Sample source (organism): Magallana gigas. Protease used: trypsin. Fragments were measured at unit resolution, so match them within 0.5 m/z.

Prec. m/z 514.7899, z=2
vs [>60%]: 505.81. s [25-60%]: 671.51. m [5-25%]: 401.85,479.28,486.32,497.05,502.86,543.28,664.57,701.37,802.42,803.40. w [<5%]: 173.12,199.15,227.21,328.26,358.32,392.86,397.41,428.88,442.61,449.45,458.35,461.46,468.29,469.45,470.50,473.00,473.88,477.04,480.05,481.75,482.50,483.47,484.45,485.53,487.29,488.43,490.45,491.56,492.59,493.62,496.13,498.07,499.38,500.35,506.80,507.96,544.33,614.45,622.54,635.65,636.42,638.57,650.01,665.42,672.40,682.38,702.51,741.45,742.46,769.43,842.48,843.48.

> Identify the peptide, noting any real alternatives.
LLTSAGQGPGK
Assignment confidence: almost certain

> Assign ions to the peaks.
358.32 [y4]; 543.28 [y6]; 614.45 [y7]; 701.37 [y8]; 802.42 [y9]; 227.21 [b2]; 328.26 [b3]; 671.51 [b7]; 397.41 [b4-H2O]; 199.15 [a2]; 505.81 [precursor-H2O++]; 544.33 [y6 iso1]; 672.40 [b7 iso1]; 702.51 [y8 iso1]; 803.40 [y9 iso1]